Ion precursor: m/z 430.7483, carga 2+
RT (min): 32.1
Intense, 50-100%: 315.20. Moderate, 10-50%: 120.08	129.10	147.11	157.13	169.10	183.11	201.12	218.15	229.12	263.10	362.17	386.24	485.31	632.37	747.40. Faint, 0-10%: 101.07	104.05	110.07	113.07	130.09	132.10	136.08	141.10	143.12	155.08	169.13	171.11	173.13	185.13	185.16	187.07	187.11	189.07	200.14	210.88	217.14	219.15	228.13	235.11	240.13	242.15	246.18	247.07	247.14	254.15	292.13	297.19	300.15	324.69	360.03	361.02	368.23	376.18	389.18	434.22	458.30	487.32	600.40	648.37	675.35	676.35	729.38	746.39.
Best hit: IDFVAPAK
Confidence: 0.99
Explained intensity: 74% | Backbone bonds with an ion: 7 of 7 | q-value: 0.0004 | Protein: dihydropyrimidinase (LOC116307765, A0A6P8JAU8) | Location: 99-106 | Observed mass: 859.482 Da | Specificity: one end was not made by the enzyme | Order not fixed by the main ion series: none
Explained peaks: 120.08 is immonium F | 129.10 is y1-H2O | 130.09 is y1-NH3 | 141.10 is internal AP-CO | 143.12 is internal VA-CO | 147.11 is y1 | 169.10 is internal AP | 171.11 is internal VA | 200.14 is y2-H2O | 201.12 is a2 | 218.15 is y2 | 219.15 is internal FV-CO | 229.12 is b2 | 235.11 is internal DF-CO | 240.13 is internal APA | 247.14 is internal FV | 263.10 is internal DF | 297.19 is y3-H2O | 315.20 is y3 | 362.17 is internal DFV | 368.23 is y4-H2O | 376.18 is b3 | 386.24 is y4 | 485.31 is y5 | 632.37 is y6 | 729.38 is y7-H2O | 747.40 is y7

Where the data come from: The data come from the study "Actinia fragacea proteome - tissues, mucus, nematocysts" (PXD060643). organism=Actinia fragacea. Recorded for this sample: extract: SDT buffer protein extract, trypsin digest. Digestion was done with trypsin. What were the spectra measured on? Q Exactive HF.